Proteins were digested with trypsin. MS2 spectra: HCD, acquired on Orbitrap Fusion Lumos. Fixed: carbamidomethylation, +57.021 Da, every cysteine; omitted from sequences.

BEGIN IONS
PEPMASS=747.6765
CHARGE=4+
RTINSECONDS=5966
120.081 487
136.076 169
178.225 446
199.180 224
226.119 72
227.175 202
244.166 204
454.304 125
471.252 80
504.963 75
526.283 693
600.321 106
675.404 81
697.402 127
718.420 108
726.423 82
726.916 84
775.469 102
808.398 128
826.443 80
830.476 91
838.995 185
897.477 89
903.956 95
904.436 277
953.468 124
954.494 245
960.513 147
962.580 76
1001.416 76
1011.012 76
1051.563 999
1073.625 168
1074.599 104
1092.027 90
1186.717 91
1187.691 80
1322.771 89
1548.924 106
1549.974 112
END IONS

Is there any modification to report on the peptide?
No, there is none to report.

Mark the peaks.
y2 +PK at 244.166, y4 +PL at 454.304, y6 +GW at 697.402, y7 +E at 826.443, y8 +A at 897.477, y9 +G at 954.494, y10 +P at 1051.563, y10++ at 526.283, b2 +LL at 227.175, b6 at 675.404, b12 at 1322.771, b13++ +L at 718.420, b14 +L at 1548.924, b15++ +Q at 838.995, b15-NH3++ at 830.476, a2 at 199.180, internal PGA at 226.119, imm. F at 120.081, imm. Y at 136.076

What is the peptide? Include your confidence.
LLYTLAVNTHPVLLQIFPGAEGWPLPK
Confidence: 0.99

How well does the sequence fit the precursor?
Since the calculated m/z is 747.6744, the error works out to +2.8 ppm.

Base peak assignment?
Assignment for m/z 1051.563: y10, i.e. the last 10 residues (PGAEGWPLPK), charge 1+.

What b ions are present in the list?
b2, b6, b12, b13, b14 and b15.